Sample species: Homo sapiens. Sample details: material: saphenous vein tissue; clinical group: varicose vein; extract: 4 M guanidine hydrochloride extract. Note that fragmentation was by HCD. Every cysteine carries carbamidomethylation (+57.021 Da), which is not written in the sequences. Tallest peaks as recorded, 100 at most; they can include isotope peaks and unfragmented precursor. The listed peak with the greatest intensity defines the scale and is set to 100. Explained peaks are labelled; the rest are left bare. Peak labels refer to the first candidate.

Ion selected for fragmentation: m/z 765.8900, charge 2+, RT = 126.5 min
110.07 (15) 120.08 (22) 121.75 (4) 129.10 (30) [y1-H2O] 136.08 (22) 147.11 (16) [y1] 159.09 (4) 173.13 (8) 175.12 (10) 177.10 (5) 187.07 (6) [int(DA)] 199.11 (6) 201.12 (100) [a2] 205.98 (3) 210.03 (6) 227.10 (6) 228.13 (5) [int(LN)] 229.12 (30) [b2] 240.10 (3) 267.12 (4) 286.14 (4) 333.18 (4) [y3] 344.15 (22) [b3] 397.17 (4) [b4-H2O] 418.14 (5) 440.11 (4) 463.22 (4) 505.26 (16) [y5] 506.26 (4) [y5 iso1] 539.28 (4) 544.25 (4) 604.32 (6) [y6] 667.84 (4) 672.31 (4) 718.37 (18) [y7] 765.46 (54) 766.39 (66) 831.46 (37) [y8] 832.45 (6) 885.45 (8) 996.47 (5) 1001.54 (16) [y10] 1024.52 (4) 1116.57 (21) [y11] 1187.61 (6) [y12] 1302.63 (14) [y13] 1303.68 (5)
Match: DIDAN(deam)GILNVTAADK (0.90)
Chemical formula: C64H107N17O26
Precursor error: +5.3 ppm
Explained intensity: 54%
Bonds covered: 10 of 14
From protein: Heat shock-related 70 kDa protein 2 (HSPA2, P54652)
Location: 482-496
Organism: Homo sapiens
Order taken from the database: D1-I2, G6-I7, T11-A12, A13-D14